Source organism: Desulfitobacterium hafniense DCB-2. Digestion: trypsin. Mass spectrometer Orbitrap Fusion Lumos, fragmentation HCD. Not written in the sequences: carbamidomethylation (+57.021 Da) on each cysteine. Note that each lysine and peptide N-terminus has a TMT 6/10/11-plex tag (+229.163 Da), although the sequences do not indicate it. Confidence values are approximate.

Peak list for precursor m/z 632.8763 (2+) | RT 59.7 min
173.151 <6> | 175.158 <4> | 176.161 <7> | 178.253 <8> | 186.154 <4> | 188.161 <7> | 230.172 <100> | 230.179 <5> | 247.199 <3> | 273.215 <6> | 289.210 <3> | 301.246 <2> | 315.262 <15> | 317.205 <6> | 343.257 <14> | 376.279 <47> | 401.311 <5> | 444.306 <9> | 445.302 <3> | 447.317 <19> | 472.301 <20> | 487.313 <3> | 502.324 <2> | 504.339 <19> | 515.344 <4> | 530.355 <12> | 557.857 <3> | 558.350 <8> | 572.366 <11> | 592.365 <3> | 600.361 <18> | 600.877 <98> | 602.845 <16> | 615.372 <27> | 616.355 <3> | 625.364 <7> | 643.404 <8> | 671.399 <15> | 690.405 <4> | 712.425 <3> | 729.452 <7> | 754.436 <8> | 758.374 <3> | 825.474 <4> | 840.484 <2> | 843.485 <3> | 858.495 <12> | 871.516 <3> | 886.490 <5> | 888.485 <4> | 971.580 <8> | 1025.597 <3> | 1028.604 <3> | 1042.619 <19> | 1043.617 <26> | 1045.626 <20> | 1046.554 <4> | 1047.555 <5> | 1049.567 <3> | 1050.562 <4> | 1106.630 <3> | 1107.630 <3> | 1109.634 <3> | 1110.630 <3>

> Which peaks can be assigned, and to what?
230.17 [whole tag] | 600.88 [prec-CH4SO++] | 376.28 [y1] | 472.30 [b2] | 447.32 [y2] | 600.36 [b3] | 315.26 [a1] | 671.40 [b4] | 343.26 [b1] | 858.50 [y6-CH4SO] | 530.36 [y3-CH4SO] | 572.37 [a3] | 444.31 [a2] | 754.44 [b5-CH4SO] | 643.40 [a4] | 729.45 [y5-CH4SO] | 825.47 [b6-CH4SO]

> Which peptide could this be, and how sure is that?
LEQAM(ox)AK (0.99)

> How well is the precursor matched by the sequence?
m/z (calc) = 632.8704; error = +9.3 ppm.

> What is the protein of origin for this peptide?
2-dehydropantoate 2-reductase (Dhaf_0294, B8G0U3), residues 162 to 168.

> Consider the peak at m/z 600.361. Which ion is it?
m/z: 600.361 | Ion: b3 | Description: the first 3 residues (LEQ), charge 1+